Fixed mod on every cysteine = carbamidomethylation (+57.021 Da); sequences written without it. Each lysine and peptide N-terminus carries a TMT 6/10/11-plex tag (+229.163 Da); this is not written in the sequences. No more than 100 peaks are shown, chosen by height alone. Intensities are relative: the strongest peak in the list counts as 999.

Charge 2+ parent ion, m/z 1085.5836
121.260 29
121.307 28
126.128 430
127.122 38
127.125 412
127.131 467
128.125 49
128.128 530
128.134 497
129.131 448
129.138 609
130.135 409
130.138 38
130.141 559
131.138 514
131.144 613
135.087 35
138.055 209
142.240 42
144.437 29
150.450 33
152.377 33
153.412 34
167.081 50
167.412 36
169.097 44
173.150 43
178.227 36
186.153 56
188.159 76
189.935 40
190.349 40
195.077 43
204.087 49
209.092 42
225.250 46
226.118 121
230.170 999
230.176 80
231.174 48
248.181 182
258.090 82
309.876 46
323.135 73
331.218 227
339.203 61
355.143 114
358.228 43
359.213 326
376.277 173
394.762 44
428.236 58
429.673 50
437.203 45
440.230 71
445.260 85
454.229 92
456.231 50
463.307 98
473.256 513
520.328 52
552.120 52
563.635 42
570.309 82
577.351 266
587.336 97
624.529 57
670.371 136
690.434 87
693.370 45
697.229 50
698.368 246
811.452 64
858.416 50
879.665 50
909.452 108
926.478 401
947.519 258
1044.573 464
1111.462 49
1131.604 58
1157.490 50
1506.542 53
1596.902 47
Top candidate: ENPQLDISPPCLGGSK
Assignment confidence: 99%
Not ruled out: none
Modifications: only the fixed ones | Formula: C88[13C]8H158N22[15N]2O30S | Bonds covered: 14 of 15 | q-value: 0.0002 | Species: Rattus norvegicus
Peak labels:
cleaved tag 230.170
reporter ion 131.144
reporter ion 129.138
reporter ion 130.141
reporter ion 128.128
reporter ion 131.138
b2 473.256
reporter ion 128.134
reporter ion 127.131
y8 1044.573
reporter ion 129.131
reporter ion 126.128
reporter ion 127.125
reporter ion 130.135
b6 926.478
b1 359.213
y4 577.351
y7 947.519
b4 698.368
a1 331.218
y1 376.277
a4 670.371
int. PQ 226.118
int. PPC 355.143
b6-17 909.452
y2 463.307
int. PQLD 454.229
y5 690.434
a2 445.260
int. PC 258.090
b3 570.309
b5 811.452
int. PQL 339.203
y9 1131.604
y3 520.328
b2-17 456.231
reporter ion 128.125
cleaved tag isotope 231.174
reporter ion 130.138
reporter ion 127.122

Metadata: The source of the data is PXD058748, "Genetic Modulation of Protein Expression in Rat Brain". Taxonomy: Rattus norvegicus. Experimental condition: material: whole brain. The digest was prepared with trypsin. Acquired on Orbitrap Fusion with HCD.